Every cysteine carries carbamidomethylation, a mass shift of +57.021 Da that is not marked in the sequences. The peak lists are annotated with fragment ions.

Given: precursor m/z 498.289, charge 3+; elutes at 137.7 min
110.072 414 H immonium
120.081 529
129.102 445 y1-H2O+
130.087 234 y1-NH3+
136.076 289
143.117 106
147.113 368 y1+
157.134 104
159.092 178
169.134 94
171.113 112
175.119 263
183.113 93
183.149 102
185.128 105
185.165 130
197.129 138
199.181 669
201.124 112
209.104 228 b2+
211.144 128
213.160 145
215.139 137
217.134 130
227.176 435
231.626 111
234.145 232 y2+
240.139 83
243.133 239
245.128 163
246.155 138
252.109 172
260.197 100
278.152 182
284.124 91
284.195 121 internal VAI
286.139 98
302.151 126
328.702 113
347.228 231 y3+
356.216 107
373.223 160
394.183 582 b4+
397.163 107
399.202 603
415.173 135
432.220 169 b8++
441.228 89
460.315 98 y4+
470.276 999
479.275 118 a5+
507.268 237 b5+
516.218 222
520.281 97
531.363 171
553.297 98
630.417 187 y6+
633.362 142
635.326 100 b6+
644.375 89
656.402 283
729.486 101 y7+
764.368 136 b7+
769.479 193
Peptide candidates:
* HAANLQEVVAILSK (prob. 99%)
Modifications: none
Calculated monoisotopic mass: 1491.8409 Da
Explained intensity: 31%
Cleavages seen: 10 of 13
Protein's organism: Caenorhabditis elegans
Neutral mass: 1491.845 Da

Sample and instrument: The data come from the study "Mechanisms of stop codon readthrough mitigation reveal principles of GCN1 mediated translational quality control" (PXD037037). Species listed for the study: Caenorhabditis elegans and Homo sapiens. Proteolysis: trypsin. Spectra were recorded on Q Exactive HF using HCD fragmentation.